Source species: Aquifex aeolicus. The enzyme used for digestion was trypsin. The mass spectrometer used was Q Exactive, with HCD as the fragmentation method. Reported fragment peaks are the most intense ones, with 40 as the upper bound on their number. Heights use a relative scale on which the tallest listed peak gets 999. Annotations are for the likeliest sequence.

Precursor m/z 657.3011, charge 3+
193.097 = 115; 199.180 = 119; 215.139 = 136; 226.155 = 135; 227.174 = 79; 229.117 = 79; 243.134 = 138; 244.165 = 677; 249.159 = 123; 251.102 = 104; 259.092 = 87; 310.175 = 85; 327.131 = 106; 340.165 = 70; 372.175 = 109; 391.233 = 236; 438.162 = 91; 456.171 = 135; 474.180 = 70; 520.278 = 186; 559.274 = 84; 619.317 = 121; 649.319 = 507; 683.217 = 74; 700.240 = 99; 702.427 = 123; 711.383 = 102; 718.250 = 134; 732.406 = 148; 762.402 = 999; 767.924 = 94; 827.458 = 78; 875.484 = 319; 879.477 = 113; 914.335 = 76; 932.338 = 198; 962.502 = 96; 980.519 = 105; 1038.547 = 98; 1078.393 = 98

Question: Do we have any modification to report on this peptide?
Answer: The answer is no.

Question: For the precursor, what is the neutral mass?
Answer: The m/z less the proton mass (1.00728), all multiplied by 3, is 1968.881 Da.

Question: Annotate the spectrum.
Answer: y2 +PK = 244.165; y3 +F = 391.233; y4 +E = 520.278; y5 +E = 649.319; y6 +L = 762.402; y7 +I = 875.484; y8 +Y = 1038.547; b4 = 474.180; b6 +ED = 718.250; b8 +VD = 932.338; y2-18 = 226.155; b3-18 = 327.131; b4-18 = 456.171; b6-18 = 700.240; b8-18 = 914.335; int. IL-28 = 199.180; int. LE-28 = 215.139; int. IL = 227.174; int. LE = 243.134; int. EE = 259.092; int. LEE = 372.175

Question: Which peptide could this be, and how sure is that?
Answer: ENTEEDVDYILEEFPK (secure, 99%)

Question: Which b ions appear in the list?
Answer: b4, b6 and b8.

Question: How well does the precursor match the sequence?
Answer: Theory gives m/z 657.3020; the error is then -1.3 ppm.

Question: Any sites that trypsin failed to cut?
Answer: Missed cleavages: none.